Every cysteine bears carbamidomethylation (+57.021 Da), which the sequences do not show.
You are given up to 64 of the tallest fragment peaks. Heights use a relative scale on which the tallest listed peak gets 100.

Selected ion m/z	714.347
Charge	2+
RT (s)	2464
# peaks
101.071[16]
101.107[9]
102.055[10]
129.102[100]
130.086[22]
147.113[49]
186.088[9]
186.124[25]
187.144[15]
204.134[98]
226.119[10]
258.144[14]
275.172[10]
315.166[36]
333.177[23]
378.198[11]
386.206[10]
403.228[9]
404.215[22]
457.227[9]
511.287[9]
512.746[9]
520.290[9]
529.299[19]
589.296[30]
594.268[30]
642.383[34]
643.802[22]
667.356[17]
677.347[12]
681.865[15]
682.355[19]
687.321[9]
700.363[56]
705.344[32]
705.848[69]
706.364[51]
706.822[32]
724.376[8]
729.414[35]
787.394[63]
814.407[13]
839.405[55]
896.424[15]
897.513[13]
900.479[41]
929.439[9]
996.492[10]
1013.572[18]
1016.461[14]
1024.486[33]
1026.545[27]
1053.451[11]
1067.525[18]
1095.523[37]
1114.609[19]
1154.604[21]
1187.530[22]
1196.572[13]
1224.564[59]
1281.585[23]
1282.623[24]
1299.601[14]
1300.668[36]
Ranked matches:
1) RVYTFGN(deam)GQAEGK	firm
Mods: deamidation on N7 | Calculated mass: 1426.6841 Da | Share of listed intensity explained: 52% | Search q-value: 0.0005 | Precursor neutral mass: 1426.679 Da | Order not shown by the fragments: R1-T4
Fragment annotation:
m/z 129.10: y1-18
m/z 204.13: y2
m/z 1224.56: b11
m/z 839.41: b7
m/z 706.36: b6-18
m/z 147.11: y1
m/z 1095.52: b10
m/z 315.17: y3-18
m/z 1024.49: b9
m/z 705.34: precursor-18^2
m/z 589.30: y6
m/z 186.12: y2-18
m/z 1281.59: b12
m/z 333.18: y3
m/z 404.22: y4
m/z 130.09: y1-17
m/z 1067.53: a10
m/z 667.36: b5
m/z 101.07: immonium Q
m/z 896.42: b8
m/z 1196.57: a11
m/z 102.06: immonium E
m/z 386.21: y4-18
m/z 996.49: a9
m/z 512.75: b9^2
m/z 520.29: b4
m/z 101.11: immonium K
m/z 186.09: int(GQ)
m/z 724.38: b6

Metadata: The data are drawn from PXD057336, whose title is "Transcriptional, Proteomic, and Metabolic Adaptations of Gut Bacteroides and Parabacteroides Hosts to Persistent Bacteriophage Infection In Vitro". Peptides were produced with trypsin as the protease. Acquired on Orbitrap Exploris 480 with HCD.